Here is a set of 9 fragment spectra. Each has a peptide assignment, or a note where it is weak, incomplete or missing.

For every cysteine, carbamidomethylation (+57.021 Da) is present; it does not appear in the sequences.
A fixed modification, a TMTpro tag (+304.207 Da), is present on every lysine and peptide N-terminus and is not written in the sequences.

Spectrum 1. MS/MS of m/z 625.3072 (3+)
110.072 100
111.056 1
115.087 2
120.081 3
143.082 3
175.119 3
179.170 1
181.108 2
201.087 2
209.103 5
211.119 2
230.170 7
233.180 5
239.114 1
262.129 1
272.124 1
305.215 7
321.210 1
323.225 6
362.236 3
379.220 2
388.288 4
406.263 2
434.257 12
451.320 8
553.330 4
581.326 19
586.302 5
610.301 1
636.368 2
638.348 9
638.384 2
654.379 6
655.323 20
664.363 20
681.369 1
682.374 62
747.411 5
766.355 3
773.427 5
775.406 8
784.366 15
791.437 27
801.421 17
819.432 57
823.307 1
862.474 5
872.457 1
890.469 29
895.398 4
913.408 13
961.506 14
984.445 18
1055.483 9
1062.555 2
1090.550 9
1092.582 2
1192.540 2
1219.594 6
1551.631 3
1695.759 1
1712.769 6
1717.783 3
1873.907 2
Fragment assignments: nothing assigned
Possible identities: no reliable match

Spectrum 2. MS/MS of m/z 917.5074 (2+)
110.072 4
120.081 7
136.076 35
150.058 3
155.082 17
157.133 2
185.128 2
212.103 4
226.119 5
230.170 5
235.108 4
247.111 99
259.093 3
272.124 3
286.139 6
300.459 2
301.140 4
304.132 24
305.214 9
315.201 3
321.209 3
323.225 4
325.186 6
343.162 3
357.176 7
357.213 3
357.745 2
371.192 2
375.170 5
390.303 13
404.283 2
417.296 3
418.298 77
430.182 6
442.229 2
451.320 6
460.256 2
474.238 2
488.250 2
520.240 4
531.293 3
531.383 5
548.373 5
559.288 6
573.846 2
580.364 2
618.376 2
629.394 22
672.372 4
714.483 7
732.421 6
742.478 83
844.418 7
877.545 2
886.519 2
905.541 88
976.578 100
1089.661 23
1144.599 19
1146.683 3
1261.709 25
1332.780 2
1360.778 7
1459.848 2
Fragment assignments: nothing assigned
Possible identities: no peptide assigned

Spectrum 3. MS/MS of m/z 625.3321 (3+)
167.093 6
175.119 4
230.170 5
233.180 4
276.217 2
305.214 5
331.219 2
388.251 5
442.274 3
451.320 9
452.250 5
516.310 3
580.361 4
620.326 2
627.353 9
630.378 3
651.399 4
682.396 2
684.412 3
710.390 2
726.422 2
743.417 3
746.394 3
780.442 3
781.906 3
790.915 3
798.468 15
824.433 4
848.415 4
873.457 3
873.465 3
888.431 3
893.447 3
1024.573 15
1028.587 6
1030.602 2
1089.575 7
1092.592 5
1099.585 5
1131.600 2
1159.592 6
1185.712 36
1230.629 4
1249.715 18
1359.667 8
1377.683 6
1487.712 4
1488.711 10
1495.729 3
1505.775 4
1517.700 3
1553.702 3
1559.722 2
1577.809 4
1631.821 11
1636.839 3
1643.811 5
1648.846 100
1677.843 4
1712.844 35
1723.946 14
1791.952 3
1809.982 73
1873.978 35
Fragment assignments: nothing assigned
Possible identities: unknown

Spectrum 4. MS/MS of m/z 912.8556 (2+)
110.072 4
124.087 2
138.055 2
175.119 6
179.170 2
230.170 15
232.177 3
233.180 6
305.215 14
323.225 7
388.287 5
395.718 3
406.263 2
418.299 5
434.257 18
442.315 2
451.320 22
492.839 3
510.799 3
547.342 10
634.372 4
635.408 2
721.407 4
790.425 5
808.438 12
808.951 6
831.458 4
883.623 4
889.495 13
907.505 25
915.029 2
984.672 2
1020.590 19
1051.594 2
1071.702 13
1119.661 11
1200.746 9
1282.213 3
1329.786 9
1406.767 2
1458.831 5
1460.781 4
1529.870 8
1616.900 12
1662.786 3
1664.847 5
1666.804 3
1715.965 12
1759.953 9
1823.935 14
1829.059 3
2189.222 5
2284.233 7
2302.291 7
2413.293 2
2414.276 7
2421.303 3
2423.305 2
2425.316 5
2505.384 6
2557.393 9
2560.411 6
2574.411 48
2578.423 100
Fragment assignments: nothing assigned
Possible identities: no peptide assigned

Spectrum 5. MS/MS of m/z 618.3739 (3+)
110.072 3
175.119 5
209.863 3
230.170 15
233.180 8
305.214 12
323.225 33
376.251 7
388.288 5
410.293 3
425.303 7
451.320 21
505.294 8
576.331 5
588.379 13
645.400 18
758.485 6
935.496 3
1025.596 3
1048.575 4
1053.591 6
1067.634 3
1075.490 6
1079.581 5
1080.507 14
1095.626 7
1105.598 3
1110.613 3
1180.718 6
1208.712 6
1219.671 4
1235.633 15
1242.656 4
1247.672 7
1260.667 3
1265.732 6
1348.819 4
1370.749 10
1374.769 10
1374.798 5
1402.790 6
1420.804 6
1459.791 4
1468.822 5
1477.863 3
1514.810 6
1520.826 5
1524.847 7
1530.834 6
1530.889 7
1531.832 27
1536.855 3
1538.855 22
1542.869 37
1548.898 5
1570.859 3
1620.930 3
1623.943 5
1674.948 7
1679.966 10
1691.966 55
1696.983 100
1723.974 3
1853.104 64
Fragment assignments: nothing assigned
Possible identities: not identified

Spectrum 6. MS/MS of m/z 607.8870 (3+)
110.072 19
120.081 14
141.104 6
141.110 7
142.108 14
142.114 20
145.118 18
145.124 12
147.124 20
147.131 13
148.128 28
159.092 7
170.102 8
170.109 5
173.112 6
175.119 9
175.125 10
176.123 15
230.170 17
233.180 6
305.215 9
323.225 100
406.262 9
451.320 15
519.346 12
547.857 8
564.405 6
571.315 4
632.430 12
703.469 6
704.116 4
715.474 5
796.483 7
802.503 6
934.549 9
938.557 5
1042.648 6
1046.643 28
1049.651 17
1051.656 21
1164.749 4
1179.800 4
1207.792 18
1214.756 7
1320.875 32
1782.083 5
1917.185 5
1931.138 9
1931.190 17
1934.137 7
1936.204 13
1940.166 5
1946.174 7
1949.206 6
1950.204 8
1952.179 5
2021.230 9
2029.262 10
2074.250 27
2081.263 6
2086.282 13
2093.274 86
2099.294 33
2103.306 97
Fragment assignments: nothing assigned
Possible identities: no reliable match

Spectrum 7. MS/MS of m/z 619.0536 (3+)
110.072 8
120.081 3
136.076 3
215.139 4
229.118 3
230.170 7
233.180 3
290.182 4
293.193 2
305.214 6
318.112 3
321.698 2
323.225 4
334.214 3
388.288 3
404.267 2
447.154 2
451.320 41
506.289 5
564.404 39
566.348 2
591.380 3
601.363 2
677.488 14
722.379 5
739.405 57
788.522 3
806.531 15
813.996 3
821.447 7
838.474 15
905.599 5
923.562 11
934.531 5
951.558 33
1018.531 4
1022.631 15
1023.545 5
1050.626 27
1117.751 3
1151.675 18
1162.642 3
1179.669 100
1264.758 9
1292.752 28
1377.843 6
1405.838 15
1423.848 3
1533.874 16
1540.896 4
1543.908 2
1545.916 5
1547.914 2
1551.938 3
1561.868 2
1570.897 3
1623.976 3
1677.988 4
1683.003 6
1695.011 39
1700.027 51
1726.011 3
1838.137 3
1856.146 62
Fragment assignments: nothing assigned
Possible identities: unknown

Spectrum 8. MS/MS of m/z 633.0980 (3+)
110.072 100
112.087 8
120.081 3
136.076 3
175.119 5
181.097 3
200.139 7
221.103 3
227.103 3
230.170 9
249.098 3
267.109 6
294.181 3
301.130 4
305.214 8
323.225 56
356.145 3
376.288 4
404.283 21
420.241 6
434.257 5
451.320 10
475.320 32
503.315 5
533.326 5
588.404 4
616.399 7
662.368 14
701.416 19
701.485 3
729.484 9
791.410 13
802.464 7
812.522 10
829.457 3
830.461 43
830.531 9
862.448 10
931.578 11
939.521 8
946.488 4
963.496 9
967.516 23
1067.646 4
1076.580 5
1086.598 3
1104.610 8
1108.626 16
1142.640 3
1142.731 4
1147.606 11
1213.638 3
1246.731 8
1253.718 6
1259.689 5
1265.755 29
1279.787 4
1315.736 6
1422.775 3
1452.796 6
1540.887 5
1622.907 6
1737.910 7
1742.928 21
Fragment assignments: nothing assigned
Possible identities: unidentified

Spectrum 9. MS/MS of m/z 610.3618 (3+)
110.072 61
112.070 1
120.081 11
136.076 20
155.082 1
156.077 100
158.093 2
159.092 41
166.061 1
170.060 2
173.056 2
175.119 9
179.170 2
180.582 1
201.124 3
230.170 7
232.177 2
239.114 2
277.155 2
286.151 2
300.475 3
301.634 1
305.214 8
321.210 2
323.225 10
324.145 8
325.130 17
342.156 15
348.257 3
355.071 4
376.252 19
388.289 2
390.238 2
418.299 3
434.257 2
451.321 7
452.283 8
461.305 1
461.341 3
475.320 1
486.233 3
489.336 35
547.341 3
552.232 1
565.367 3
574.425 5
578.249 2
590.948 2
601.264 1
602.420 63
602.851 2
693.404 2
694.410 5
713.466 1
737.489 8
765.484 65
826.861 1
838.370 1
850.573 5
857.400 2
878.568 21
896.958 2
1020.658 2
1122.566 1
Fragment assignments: nothing assigned
Possible identities: no reliable match

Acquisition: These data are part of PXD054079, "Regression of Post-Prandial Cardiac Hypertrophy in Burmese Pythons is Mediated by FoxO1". The sample analysed here came from Python bivittatus. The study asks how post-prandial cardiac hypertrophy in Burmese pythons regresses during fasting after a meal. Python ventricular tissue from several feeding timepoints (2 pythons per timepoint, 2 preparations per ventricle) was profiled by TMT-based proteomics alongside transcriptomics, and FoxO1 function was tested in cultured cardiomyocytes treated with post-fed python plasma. enzyme=trypsin. Mass spectrometer: Q Exactive HF-X. Fragments with a clear isotope pattern were recalculated as singly charged ions.